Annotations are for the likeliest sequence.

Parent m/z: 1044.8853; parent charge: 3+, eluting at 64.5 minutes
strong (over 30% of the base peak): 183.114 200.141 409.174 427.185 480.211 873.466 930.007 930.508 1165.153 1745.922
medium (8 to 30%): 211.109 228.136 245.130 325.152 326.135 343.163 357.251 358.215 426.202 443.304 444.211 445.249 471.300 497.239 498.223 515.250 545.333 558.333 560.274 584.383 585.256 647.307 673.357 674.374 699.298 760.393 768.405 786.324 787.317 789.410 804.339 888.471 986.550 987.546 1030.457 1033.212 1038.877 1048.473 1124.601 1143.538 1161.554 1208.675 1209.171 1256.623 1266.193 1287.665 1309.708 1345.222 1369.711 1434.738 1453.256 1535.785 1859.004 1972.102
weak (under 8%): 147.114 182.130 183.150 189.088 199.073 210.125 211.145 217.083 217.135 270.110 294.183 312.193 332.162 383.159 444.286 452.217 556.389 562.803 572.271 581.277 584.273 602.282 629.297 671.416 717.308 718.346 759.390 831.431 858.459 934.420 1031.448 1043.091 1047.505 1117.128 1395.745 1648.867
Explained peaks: y1 147.114, internal-LP-CO 183.150, internal-TS 189.088, internal-DT-H2O 199.073, a2 200.141, b2-H2O 210.125, b2-NH3 211.109, internal-LP 211.145, internal-DT 217.083, internal-PF-CO 217.135, b2 228.136, internal-PF 245.130, internal-PLT-H2O 294.183, internal-PLT 312.193, b3-H2O 325.152, b3-NH3 326.135, internal-SPF 332.162, b3 343.163, y3 357.251, internal-PFL 358.215, b4-H2O 426.202, b4-NH3 427.185, b4 444.211, y4 444.286, internal-SPFL 445.249, internal-PFLI 471.300, b5-H2O 497.239, b5-NH3 498.223, b5 515.250, y5 545.333, y10++ 562.803, b6-H2O 584.273, internal-PFLIL 584.383, b6-NH3 585.256, b6 602.282, y6 674.374, b7-H2O 699.298, b7 717.308, y13-H2O++ 759.390, b8-H2O 786.324, b8-NH3 787.317, y7 789.410, b8 804.339, y15++ 873.466, y8 888.471, y16++ 930.007, y16++ iso1 930.508, y17++ 986.550, y9 987.546, b10-H2O 1030.457, b10-NH3 1031.448, precursor-H2O+++ 1038.877, y18++ 1043.091, b10 1048.473, y10 1124.601, b11-H2O 1143.538, b11 1161.554, y20++ 1165.153, y21++ 1208.675, y21++ iso1 1209.171, b12-H2O 1256.623, y22++ 1266.193, y11 1287.665, y23++ 1309.708, y24++ 1345.222, b13-H2O 1369.711, y25++ 1395.745, y12 1434.738, y26++ 1453.256, y13 1535.785, y14 1648.867, y15 1745.922, y16 1859.004, y17 1972.102
Match: QVDTASDSPFLILPLTFYHVVDETSPLK
Confidence: 99%
Other possibilities: none
PTMs: none; Molecular formula: C145H222N32O45; Bond coverage: 24 of 27; From protein: ATP-sensitive inward rectifier potassium channel 10 (KCNJ10, P78508); Residues whose order the peaks leave open: Q1-V2, P9-F10, P26-L27

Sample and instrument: Origin (species): Homo sapiens. Dissociation method: HCD.